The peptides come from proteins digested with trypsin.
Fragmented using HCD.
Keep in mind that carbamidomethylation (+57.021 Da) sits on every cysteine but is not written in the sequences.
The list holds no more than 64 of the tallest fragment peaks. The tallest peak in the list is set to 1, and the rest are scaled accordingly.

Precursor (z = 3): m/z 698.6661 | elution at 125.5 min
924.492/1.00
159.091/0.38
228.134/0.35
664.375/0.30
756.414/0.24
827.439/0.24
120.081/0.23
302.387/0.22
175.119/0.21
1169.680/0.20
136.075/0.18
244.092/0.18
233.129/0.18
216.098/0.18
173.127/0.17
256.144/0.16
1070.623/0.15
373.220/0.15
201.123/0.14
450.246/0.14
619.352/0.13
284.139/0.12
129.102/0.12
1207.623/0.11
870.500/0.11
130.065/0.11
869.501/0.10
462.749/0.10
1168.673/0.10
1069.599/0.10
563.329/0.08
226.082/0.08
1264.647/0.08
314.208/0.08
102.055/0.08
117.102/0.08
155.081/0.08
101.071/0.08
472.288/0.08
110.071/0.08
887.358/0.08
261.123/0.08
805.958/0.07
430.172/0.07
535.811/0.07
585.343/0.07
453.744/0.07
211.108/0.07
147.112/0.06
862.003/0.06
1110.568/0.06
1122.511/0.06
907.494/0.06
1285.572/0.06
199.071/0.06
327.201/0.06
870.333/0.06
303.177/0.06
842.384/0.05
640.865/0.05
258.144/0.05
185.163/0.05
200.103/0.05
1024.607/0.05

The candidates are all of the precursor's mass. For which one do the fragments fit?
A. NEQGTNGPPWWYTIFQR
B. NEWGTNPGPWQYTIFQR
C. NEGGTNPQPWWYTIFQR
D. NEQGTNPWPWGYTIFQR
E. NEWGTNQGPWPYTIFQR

Answer E: NEWGTNQGPWPYTIFQR.

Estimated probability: 99%
Fragment assignments:
101.07 immonium Q
102.06 immonium E
120.08 immonium F
136.08 immonium Y
155.08 int(GP)
159.09 immonium W
175.12 y1
216.10 a2
226.08 b2-18
233.13 int(PY-28)
244.09 b2
256.14 int(PW-28)
261.12 int(PY)
284.14 int(PW)
303.18 y2
430.17 b3
450.25 y3
453.74 y7-18^2+
462.75 y7^2+
563.33 y4
664.38 y5
827.44 y6
870.33 b8-17
887.36 b8
924.49 y7
1110.57 y8
1207.62 y9
1264.65 y10